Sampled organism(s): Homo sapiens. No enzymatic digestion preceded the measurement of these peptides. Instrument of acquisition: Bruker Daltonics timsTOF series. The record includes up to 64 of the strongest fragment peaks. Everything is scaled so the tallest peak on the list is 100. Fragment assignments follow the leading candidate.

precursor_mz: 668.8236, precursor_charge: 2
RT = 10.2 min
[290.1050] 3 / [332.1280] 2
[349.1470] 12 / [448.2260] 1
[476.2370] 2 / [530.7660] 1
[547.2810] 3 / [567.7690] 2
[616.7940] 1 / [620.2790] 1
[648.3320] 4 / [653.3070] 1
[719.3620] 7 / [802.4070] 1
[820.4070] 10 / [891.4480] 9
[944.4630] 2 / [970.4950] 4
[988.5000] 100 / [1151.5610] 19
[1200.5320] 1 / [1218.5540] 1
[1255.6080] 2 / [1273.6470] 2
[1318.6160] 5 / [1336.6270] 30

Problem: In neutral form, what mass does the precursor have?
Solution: Mass (neutral) 1335.633 Da, computed as (m/z − 1.00728) × 2.

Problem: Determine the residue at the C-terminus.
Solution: Arginine, R.

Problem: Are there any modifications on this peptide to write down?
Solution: The answer is no.

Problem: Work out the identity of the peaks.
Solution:
- y4, 476.2370
- y5 +A, 547.2810
- y6 +T, 648.3320
- y7 +A, 719.3620
- y8 +T, 820.4070
- y9 +A, 891.4480
- y10 +P, 988.5000
- y11 +Y, 1151.5610
- b3 +NAY, 349.1470
- y8-H2O, 802.4070
- y10-H2O, 970.4950
- y11-NH3++, 567.7690
- b3-NH3, 332.1280
- prec, 1336.6270

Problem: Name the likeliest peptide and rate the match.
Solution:
1. NAYPATATAATER [firm, 99%]